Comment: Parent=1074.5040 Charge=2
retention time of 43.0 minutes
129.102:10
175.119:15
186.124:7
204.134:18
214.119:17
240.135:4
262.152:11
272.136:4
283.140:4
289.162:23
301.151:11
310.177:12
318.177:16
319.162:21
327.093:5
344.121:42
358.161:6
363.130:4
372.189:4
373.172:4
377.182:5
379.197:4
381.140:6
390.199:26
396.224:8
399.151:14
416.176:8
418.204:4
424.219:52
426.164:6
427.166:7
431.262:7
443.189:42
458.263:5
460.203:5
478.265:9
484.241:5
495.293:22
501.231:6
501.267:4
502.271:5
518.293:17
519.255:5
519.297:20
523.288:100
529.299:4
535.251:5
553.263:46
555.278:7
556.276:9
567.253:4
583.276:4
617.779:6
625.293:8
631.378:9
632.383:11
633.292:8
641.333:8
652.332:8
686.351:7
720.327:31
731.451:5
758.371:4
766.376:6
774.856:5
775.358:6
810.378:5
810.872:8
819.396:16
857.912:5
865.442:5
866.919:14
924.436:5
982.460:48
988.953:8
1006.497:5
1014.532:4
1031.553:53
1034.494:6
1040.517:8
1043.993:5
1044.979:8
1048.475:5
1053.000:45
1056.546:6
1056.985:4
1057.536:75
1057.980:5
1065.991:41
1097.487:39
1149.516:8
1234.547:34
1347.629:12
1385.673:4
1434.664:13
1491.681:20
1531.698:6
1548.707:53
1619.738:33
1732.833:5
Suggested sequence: (+43.01)-KEDLAGGSLHDYVSNTENR
ID confidence: very high, 99%
Close rivals: nothing close
PTMs: carbamylation on the N-terminus | Formula: C88H138N28O35 | Theoretical neutral mass: 2146.9879 Da | Error: +2.6 ppm | Cleavages seen: 18 of 18 | Protein match: GTPase IMAP family member 1 (GIMAP1, Q8WWP7) | Protein positions: 154-172 | Species: Homo sapiens | Measured neutral mass: 2146.993 Da
Marked peaks: 175.119 = y1+ | 272.136 = y2-NH3+ | 283.140 = b2-H2O+ | 289.162 = y2+ | 301.151 = b2+ | 358.161 = int EDL | 399.151 = b3-NH3+ | 416.176 = b3+ | 418.204 = y3+ | 519.255 = y4+ | 583.276 = b5-NH3+ | 617.779 = y10++ | 633.292 = y5+ | 720.327 = y6+ | 774.856 = y14++ | 775.358 = y14++ iso1 | 810.378 = y15++ | 810.872 = y15++ iso1 | 819.396 = y7+ | 857.912 = y16-H2O++ | 866.919 = y16++ | 924.436 = y17++ | 982.460 = y8+ | 988.953 = y18++ | 1034.494 = b10-NH3+ | 1065.991 = precursor-NH3++ | 1097.487 = y9+ | 1149.516 = b11-NH3+ | 1234.547 = y10+ | 1347.629 = y11+ | 1434.664 = y12+ | 1491.681 = y13+ | 1548.707 = y14+ | 1619.738 = y15+ | 1732.833 = y16+

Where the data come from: This one is from Homo sapiens. Experimental condition: clinical group: histologically normal; time: adult; material: CD4+ T cells; extract: basic reversed-phase peptide fractionation; method: basic reversed-phase fractionation, LTQ Orbitrap Elite; fraction: 17. Protease for the digest: trypsin. Note that fragmentation was by HCD.